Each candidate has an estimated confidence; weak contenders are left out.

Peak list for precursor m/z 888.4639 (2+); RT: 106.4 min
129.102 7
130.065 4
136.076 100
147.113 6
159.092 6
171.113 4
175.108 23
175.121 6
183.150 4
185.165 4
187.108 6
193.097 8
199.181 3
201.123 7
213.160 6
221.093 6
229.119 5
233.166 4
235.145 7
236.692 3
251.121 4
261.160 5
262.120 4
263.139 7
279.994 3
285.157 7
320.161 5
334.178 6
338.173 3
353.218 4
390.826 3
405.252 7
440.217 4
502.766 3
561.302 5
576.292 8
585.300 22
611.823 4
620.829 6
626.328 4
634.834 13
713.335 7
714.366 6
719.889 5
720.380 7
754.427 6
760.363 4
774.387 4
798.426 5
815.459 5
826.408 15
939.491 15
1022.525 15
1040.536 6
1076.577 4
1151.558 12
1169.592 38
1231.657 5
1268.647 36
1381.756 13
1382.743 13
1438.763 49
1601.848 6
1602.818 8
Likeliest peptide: FLEEHGLLTEVLGYVG
Probability correct: 99%
PTMs: none
Molecular formula: C83H126N18O25
Monoisotopic mass: 1774.9142 Da
Cleavages seen: 10 of 15
Neutral mass: 1774.913 Da
Fragment ions:
129.102 7 unassigned
130.065 4 unassigned
136.076 100 immonium Y
147.113 6 unassigned
159.092 6 unassigned
171.113 4 int. GL
175.108 23 y2
175.121 6 unassigned
183.150 4 unassigned
185.165 4 int. VL-CO
187.108 6 unassigned
193.097 8 int. GY-CO
199.181 3 unassigned
201.123 7 int. EV-CO
213.160 6 int. VL
221.093 6 int. GY
229.119 5 int. EV
233.166 4 a2
235.145 7 int. YV-CO
236.692 3 unassigned
251.121 4 unassigned
261.160 5 b2
262.120 4 unassigned
263.139 7 int. YV
279.994 3 unassigned
285.157 7 unassigned
320.161 5 y3-H2O
334.178 6 int. LGY
338.173 3 y3
353.218 4 unassigned
390.826 3 unassigned
405.252 7 unassigned
440.217 4 unassigned
502.766 3 unassigned
561.302 5 unassigned
576.292 8 b10-H2O++
585.300 22 b10++
611.823 4 unassigned
620.829 6 unassigned
626.328 4 unassigned
634.834 13 b11++
713.335 7 b6
714.366 6 unassigned
719.889 5 b13++
720.380 7 unassigned
754.427 6 unassigned
760.363 4 unassigned
774.387 4 unassigned
798.426 5 unassigned
815.459 5 unassigned
826.408 15 b7
939.491 15 b8
1022.525 15 b9-H2O
1040.536 6 b9
1076.577 4 unassigned
1151.558 12 b10-H2O
1169.592 38 b10
1231.657 5 unassigned
1268.647 36 b11
1381.756 13 b12
1382.743 13 unassigned
1438.763 49 b13
1601.848 6 b14
1602.818 8 unassigned

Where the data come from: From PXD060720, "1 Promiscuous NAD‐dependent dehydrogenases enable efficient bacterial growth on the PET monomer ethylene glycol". Sampled organism(s): Paracoccus denitrificans SD1. Sample details: material: cells. Enzyme: trypsin. The peptide ions were fragmented by HCD; the mass spectrometer was Orbitrap Exploris 480.